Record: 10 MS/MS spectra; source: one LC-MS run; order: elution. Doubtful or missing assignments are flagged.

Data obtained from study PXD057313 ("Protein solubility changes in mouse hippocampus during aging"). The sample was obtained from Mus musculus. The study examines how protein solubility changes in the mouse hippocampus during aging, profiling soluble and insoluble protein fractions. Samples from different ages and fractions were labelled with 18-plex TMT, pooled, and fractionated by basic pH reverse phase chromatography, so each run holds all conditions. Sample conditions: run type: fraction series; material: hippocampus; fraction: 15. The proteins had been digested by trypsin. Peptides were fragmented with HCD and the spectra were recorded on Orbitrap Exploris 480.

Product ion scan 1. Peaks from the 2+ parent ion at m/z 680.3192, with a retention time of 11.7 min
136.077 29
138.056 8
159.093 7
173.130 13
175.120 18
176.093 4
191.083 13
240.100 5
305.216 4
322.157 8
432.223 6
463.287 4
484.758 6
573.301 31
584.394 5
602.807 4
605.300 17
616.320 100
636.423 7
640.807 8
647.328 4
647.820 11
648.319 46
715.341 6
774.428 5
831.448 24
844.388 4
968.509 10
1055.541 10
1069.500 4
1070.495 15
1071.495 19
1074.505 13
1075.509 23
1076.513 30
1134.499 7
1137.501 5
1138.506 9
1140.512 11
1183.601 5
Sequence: [TMTpro]-M[Oxidation]EAM[Oxidation]EQER (prob. 90%)
Calculated monoisotopic mass: 1358.6131 Da; Intensity explained: 14%; Neutral mass: 1358.624 Da
Peak assignments:
- 175.12: y1
- 432.22: y3
- 715.34: y6-CH4SO
- 648.32: prec-CH4SO^2
- 305.22: intact tag

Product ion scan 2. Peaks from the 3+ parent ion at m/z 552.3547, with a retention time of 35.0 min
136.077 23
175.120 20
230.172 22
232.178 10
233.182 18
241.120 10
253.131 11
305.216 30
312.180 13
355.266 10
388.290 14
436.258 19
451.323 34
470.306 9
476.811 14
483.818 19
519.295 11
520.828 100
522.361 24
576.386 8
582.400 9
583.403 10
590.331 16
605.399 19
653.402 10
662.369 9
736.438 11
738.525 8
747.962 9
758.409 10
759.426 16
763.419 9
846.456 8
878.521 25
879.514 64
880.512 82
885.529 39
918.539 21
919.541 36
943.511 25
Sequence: [TMTpro]-K[TMTpro]PGAGNAK[TMTpro] (prob. 90%)
Calculated monoisotopic mass: 1654.0348 Da; Intensity explained: 13%; Neutral mass: 1654.042 Da
Peak assignments:
- 451.32: y1
- 522.36: y2
- 918.54: y7
- 305.22: intact tag

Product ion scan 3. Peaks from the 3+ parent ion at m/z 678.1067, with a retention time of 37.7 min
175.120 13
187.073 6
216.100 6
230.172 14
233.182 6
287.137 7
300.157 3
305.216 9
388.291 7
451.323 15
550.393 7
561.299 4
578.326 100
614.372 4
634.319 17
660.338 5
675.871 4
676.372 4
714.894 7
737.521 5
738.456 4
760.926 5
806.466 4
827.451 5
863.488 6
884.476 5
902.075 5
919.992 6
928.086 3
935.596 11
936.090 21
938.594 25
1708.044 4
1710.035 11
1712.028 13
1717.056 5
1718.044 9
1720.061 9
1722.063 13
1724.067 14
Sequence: [TMTpro]-K[TMTpro]K[TMTpro]GPEEK[TMTpro] (prob. 90%)
Calculated monoisotopic mass: 2031.2835 Da; Intensity explained: 9%; Neutral mass: 2031.298 Da
Peak assignments:
- 451.32: y1
- 806.47: y4
- 863.49: y5
- 737.52: b1
- 305.22: intact tag

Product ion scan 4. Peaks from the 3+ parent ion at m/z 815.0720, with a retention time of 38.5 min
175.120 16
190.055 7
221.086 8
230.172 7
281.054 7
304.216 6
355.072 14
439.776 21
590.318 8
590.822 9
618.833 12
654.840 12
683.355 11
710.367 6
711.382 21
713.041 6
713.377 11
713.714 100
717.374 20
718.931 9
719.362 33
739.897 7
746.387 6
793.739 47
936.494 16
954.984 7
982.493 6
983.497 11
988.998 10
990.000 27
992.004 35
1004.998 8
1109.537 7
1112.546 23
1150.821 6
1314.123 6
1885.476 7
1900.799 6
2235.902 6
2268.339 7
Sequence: [Acetyl]-M[Oxidation]DPGK[TMTpro]DEESRPQPSGPPTR (prob. 90%)
Calculated monoisotopic mass: 2442.1770 Da; Intensity explained: 45%; Neutral mass: 2442.194 Da
Peak assignments:
- 175.12: y1
- 711.38: y7
- 936.49: y9
- 590.32: y11^2
- 654.84: y12^2
- 719.36: y13^2
- 713.71: y17^3
- 190.06: b1
- 793.74: prec-CH4SO^3
- 590.82: y11^2+i

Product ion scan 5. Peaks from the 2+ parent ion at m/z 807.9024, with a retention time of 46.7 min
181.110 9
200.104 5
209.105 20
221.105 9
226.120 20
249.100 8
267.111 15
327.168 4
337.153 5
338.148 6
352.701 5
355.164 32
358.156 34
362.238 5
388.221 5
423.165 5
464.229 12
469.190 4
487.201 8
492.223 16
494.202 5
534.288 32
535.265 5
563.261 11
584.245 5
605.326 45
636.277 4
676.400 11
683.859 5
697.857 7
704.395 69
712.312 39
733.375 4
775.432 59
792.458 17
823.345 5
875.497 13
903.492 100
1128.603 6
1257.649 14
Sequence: [TMTpro]-GGDAVAQPQEHAM (prob. 99%)
Calculated monoisotopic mass: 1613.7792 Da; Intensity explained: 88%; Neutral mass: 1613.790 Da
Peak assignments:
- 358.16: y3
- 487.20: y4
- 712.31: y6
- 362.24: b1
- 534.29: b3
- 605.33: b4
- 704.40: b5
- 775.43: b6
- 903.49: b7
- 1128.60: b9
- 1257.65: b10
- 697.86: b11^2
- 733.38: b12^2
- 469.19: y4-H2O
- 823.35: y7-NH3
- 676.40: a5
- 875.50: a7
- 181.11: internal HA-CO
- 200.10: internal AQ
- 209.11: internal HA
- 226.12: internal QP
- 249.10: internal EH-H2O
- 267.11: internal EH
- 337.15: internal PQE-H2O
- 338.15: internal EHA
- 355.16: internal PQE
- 492.22: internal PQEH
- 563.26: internal PQEHA

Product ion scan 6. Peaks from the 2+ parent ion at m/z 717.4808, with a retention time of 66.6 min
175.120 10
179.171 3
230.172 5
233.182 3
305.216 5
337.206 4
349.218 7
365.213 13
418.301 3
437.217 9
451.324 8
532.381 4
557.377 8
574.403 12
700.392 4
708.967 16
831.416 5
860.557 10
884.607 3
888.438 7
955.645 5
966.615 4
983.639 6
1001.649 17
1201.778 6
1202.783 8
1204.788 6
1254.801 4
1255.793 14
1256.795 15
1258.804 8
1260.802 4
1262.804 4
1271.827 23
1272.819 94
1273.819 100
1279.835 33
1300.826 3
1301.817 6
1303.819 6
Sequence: [TMTpro]-IRPQLAK[TMTpro] (prob. 80%); other (prob. 20%)
Neutral mass: 1432.947 Da
Peak assignments:
- 451.32: y1
- 860.56: y5
- 418.30: b1
- 574.40: b2
- 983.64: b6
- 557.38: b2-NH3
- 966.62: b6-NH3
- 955.65: a6
- 708.97: prec-NH3^2
- 305.22: intact tag

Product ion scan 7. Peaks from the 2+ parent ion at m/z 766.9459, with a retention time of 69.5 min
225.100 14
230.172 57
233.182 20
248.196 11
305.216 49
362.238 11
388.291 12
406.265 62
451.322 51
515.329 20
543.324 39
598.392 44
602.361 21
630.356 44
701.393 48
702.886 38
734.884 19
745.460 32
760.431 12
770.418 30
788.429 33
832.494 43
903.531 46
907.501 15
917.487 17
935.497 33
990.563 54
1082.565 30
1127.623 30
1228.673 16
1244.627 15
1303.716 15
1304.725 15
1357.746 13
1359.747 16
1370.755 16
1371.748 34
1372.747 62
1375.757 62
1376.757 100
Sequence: [TMTpro]-THSASFFK[TMTpro] (prob. 99%)
Calculated monoisotopic mass: 1531.8644 Da; Intensity explained: 59%; Neutral mass: 1531.877 Da
Peak assignments:
- 451.32: y1
- 598.39: y2
- 745.46: y3
- 832.49: y4
- 903.53: y5
- 990.56: y6
- 1127.62: y7
- 406.27: b1
- 543.32: b2
- 630.36: b3
- 701.39: b4
- 788.43: b5
- 935.50: b6
- 1082.57: b7
- 770.42: b5-H2O
- 917.49: b6-H2O
- 515.33: a2
- 602.36: a3
- 760.43: a5
- 907.50: a6
- 225.10: internal HS
- 305.22: intact tag

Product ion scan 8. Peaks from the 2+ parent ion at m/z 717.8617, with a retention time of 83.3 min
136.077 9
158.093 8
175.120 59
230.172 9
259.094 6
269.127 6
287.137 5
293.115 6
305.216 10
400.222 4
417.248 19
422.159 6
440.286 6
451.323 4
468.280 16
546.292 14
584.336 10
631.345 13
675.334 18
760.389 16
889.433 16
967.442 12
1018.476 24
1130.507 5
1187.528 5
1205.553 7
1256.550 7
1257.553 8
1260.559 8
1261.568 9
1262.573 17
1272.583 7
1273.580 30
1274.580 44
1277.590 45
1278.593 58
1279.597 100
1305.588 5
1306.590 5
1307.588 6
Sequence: [TMTpro]-YYEEELER (prob. 99%)
Calculated monoisotopic mass: 1433.6999 Da; Intensity explained: 38%; Neutral mass: 1433.709 Da
Peak assignments:
- 175.12: y1
- 417.25: y3
- 546.29: y4
- 675.33: y5
- 967.44: y7
- 468.28: b1
- 631.35: b2
- 760.39: b3
- 889.43: b4
- 1018.48: b5
- 158.09: y1-NH3
- 287.14: y2-NH3
- 400.22: y3-NH3
- 440.29: a1
- 422.16: internal YEE
- 136.08: Imm-Y
- 305.22: intact tag

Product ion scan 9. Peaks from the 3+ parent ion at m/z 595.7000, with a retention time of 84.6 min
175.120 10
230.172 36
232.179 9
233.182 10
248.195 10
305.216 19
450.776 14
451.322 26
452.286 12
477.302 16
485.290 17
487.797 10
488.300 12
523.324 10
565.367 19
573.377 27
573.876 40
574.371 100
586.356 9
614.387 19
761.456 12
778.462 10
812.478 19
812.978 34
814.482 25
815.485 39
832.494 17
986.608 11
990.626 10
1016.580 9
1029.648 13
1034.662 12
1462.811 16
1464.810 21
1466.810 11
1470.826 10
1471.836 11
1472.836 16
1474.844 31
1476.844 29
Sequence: [TMTpro]-TK[TMTpro]DAFYK[TMTpro] (prob. 90%)
Calculated monoisotopic mass: 1784.0654 Da; Intensity explained: 18%; Neutral mass: 1784.078 Da
Peak assignments:
- 451.32: y1
- 614.39: y2
- 761.46: y3
- 832.49: y4
- 477.30: b3^2
- 586.36: b5^2
- 814.48: y4-H2O
- 305.22: intact tag

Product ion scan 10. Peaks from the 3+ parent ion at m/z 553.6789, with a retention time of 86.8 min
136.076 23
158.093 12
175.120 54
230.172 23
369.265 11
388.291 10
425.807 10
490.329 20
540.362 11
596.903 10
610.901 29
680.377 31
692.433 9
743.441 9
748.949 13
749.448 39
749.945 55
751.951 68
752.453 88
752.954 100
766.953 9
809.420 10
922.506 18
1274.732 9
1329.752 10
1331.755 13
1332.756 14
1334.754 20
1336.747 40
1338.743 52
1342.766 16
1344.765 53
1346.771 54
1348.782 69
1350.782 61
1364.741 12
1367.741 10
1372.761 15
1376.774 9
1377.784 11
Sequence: [TMTpro]-K[TMTpro]LEQLYTR (prob. 99%)
Calculated monoisotopic mass: 1658.0012 Da; Intensity explained: 20%; Neutral mass: 1658.015 Da
Peak assignments:
- 175.12: y1
- 680.38: y5
- 809.42: y6
- 922.51: y7
- 369.27: b1^2
- 425.81: b2^2
- 490.33: b3^2
- 610.90: b5^2
- 692.43: b6^2
- 158.09: y1-NH3
- 136.08: Imm-Y